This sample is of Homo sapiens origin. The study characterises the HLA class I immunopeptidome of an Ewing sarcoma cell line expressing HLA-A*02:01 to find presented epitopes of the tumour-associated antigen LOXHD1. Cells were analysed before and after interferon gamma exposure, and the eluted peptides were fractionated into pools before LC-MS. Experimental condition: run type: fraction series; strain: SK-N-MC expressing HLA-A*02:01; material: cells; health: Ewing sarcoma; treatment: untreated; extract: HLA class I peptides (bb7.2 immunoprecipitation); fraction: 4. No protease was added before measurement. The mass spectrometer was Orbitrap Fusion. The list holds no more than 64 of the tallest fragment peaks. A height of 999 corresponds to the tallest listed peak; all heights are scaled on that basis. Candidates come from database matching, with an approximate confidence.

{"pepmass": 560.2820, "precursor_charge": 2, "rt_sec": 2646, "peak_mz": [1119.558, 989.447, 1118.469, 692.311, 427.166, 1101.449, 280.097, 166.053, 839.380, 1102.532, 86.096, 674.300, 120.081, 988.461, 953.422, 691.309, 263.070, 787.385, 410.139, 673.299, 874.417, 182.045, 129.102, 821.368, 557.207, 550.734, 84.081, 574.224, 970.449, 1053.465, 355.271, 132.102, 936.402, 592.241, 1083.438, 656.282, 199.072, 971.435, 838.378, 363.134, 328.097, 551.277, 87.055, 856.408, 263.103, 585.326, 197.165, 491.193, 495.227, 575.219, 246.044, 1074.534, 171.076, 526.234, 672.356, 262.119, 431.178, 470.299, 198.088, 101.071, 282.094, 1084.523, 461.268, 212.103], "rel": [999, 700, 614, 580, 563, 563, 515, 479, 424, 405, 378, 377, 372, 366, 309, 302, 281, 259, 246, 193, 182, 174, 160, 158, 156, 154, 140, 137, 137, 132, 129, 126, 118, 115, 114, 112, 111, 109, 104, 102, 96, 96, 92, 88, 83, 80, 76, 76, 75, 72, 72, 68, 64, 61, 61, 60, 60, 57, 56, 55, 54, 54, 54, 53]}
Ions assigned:
* 132.102 = y1
* 355.271 = b3
* 470.299 = b4
* 585.326 = b5
* 672.356 = b6
* 787.385 = b7
* 874.417 = b8
* 988.461 = b9
* 431.178 = y4-NH3
* 856.408 = b8-H2O
* 970.449 = b9-H2O
* 971.435 = b9-NH3
* 551.277 = precursor-H2O²⁺
* 1119.558 = precursor
* 84.081 = imm K-NH3
* 86.096 = imm L/I
* 87.055 = imm N
Proposed sequence: KIIDDSDSNL
Estimated confidence: 65%
Other contenders: KILDDSDSNL (prob. 35%)
Mass alone cannot separate the I and L versions.
Neutral mass: 1118.549 Da